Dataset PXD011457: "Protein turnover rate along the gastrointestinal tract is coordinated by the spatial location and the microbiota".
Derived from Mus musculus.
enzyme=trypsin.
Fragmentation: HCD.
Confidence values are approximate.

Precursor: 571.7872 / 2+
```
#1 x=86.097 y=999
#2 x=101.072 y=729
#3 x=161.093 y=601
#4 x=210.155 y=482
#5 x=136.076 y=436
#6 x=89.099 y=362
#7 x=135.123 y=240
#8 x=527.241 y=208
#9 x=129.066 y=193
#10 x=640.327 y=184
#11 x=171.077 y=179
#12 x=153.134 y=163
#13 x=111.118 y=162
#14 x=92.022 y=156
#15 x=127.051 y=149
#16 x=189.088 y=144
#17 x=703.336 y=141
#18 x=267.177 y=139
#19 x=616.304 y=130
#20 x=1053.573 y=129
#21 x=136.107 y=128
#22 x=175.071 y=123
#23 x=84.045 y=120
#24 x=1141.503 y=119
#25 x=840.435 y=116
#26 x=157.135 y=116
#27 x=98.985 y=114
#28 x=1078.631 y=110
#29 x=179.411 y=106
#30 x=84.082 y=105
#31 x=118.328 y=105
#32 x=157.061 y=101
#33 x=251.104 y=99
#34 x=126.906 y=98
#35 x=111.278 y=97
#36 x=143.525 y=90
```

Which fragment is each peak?
153.13 = y1, 210.16 = y2, 527.24 = y5, 640.33 = y6, 840.44 = y8, 175.07 = b2, 135.12 = y1-H2O, 136.11 = y1-NH3, 157.06 = b2-H2O, 84.05 = immonium Q-NH3, 86.10 = immonium L/I, 101.07 = immonium Q

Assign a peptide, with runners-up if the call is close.
SSQSLLDSDGK(+6) (prob. 99%)

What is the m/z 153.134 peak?
The annotation at m/z 153.134 is y1, which stands for the last residue (K), charge 1+.

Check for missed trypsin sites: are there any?
Missed sites: 0.

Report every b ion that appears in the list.
b2.